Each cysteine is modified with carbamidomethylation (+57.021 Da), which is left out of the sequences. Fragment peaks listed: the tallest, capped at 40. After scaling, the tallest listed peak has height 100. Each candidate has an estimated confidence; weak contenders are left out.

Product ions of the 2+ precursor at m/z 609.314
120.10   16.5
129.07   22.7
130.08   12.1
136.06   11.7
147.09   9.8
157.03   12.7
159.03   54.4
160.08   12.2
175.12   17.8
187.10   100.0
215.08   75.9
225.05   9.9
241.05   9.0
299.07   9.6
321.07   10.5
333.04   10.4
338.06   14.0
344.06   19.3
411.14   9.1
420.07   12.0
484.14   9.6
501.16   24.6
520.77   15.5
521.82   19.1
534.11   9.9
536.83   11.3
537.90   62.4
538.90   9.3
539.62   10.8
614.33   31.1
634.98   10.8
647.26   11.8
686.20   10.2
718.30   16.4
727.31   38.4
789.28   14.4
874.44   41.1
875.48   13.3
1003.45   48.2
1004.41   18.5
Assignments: 120.10: imm. F | 136.06: imm. Y | 157.03: y1-18 | 175.12: y1 | 187.10: a2 | 215.08: b2 | 321.07: y2-17 | 338.06: y2 | 344.06: b3 | 484.14: y3-17 | 501.16: y3 | 614.33: y4 | 727.31: y5 | 874.44: y6 | 875.48: y6 M+1 | 1003.45: y7 | 1004.41: y7 M+1
Match: DVEFLIYYR (confidence 0.99)
Modified residues: none | Elemental formula: C59H84N12O16 | Monoisotopic mass: 1216.6128 Da | Explained intensity: 57% | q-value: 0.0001 | Neutral mass: 1216.613 Da

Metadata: Enzyme used for proteolysis: trypsin. Peptides were fragmented with HCD. Expect fragment mass errors of up to 0.5 m/z.